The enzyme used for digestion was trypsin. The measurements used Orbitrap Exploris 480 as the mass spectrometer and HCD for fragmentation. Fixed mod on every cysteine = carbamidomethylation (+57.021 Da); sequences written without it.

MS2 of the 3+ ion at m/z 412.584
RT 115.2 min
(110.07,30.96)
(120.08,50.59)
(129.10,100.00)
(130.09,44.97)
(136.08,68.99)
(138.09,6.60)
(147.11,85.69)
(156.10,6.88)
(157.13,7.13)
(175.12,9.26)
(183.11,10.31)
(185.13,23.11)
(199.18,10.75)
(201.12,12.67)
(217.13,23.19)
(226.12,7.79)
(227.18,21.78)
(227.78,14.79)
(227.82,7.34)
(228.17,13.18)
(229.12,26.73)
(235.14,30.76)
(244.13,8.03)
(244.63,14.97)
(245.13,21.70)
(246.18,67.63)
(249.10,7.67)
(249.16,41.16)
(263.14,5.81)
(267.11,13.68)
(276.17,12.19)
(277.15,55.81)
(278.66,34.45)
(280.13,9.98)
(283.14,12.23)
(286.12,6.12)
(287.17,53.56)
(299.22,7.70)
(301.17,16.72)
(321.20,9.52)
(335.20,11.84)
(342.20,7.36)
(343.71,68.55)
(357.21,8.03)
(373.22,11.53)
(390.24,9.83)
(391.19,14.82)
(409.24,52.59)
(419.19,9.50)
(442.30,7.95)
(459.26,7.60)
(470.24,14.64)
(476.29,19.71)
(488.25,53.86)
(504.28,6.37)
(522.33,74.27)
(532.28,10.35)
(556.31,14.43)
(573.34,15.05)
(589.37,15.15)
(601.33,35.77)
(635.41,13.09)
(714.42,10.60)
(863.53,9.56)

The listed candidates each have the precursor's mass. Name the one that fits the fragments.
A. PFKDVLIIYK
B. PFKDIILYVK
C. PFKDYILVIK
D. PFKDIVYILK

The answer is PFKDIILYVK, option B.

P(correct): 0.99
Annotated peaks: {"120.08": "imm(F)", "129.10": "y1-H2O", "130.09": "y1-NH3", "136.08": "imm(Y)", "147.11": "y1", "199.18": "internal II-CO", "201.12": "internal DI-CO", "217.13": "a2", "227.18": "internal II", "228.17": "y2-H2O", "229.12": "internal DI", "235.14": "internal YV-CO", "244.13": "internal KD", "244.63": "b4++", "245.13": "b2", "246.18": "y2", "249.16": "internal LY-CO", "263.14": "internal YV", "276.17": "internal FK", "277.15": "internal LY", "301.17": "b5++", "342.20": "internal DII", "357.21": "internal KDI", "373.22": "b3", "390.24": "internal ILY", "391.19": "internal FKD", "409.24": "y3", "470.24": "b4-H2O", "488.25": "b4", "504.28": "internal FKDI", "522.33": "y4", "573.34": "a5", "601.33": "b5", "635.41": "y5", "714.42": "b6", "863.53": "y7"}